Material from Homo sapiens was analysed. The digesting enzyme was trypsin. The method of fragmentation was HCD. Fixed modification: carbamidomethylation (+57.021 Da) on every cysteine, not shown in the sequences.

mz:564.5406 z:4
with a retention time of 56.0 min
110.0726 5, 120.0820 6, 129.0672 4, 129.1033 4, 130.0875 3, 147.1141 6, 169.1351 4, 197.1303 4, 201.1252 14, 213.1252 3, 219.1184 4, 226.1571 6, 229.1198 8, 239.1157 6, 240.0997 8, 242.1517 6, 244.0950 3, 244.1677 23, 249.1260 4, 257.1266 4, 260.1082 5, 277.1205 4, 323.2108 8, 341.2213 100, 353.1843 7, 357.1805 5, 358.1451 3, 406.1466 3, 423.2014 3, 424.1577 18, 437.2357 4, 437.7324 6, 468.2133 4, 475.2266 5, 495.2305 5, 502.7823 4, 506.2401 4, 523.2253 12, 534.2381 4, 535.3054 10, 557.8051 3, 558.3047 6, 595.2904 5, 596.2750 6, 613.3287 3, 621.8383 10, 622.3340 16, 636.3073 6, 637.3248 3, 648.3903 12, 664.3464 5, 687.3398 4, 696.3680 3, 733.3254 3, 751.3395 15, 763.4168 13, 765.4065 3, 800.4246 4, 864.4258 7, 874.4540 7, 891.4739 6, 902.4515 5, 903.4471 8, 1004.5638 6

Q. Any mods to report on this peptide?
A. The answer is yes: oxidation on M3.

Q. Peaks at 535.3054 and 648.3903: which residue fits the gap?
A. Here the gap is 113.0849, a match for leucine or isoleucine (L/I) with its residue mass of 113.0841.

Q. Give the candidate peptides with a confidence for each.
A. FEM[Oxidation]VLDLMQQLQDLGHPPK, 0.99

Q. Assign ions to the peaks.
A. 147.1141 [y1+]; 244.1677 [y2+]; 341.2213 [y3+]; 535.3054 [y5+]; 648.3903 [y6+]; 763.4168 [y7+]; 891.4739 [y8+]; 1004.5638 [y9+]; 502.7823 [y9++]; 696.3680 [y12++]; 277.1205 [b2+]; 424.1577 [b3+]; 523.2253 [b4+]; 636.3073 [b5+]; 751.3395 [b6+]; 864.4258 [b7+]; 129.1033 [y1-H2O+]; 130.0875 [y1-NH3+]; 226.1571 [y2-H2O+]; 323.2108 [y3-H2O+]; 874.4540 [y8-NH3+]; 437.2357 [y8-H2O++]; 437.7324 [y8-NH3++]; 557.8051 [y10-H2O++]; 558.3047 [y10-NH3++]; 621.8383 [y11-H2O++]; 622.3340 [y11-NH3++]; 406.1466 [b3-H2O+]; 687.3398 [b6-CH4SO+]; 733.3254 [b6-H2O+]; 800.4246 [b7-CH4SO+]; 249.1260 [a2+]; 495.2305 [a4+]; 201.1252 [internal-LD-CO]; 229.1198 [internal-LD]; 242.1517 [internal-QL]; 244.0950 [internal-QD]; 257.1266 [internal-QQ]; 260.1082 [internal-MQ]; 357.1805 [internal-LQD]; 423.2014 [internal-DLGH]; 475.2266 [internal-M[Oxidation]VLD]; 110.0726 [H immonium]; 120.0820 [F immonium]

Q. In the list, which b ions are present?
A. b2, b3, b4, b5, b6 and b7.